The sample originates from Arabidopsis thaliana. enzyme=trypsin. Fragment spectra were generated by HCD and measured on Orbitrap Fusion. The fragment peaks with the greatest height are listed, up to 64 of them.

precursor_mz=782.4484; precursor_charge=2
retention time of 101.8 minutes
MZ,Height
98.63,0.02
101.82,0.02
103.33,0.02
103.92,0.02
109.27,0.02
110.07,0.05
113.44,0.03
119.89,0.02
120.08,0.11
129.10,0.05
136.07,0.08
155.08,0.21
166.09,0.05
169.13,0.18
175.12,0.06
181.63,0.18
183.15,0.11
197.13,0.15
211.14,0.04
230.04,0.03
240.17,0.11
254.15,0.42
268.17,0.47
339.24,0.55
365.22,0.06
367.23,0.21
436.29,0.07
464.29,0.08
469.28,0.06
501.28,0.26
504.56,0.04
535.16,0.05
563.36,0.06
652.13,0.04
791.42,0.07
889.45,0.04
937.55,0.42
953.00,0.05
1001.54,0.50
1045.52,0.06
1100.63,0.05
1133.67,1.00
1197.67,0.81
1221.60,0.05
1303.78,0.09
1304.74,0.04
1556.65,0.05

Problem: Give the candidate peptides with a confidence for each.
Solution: VPGLPVPIENM[Oxidation]ILR
ID confidence: 99%

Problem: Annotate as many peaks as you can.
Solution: 169.13 -> a2, 175.12 -> y1, 197.13 -> b2, 254.15 -> b3, 268.17 -> int. PGL, 339.24 -> a4, 365.22 -> int. PGLP, 367.23 -> b4, 436.29 -> a5, 464.29 -> b5, 469.28 -> y8-CH4SO^2+, 501.28 -> y8^2+, 563.36 -> b6, 791.42 -> y6, 937.55 -> y8-CH4SO, 1001.54 -> y8, 1133.67 -> y10-CH4SO, 1197.67 -> y10, 1303.78 -> y12-CH4SO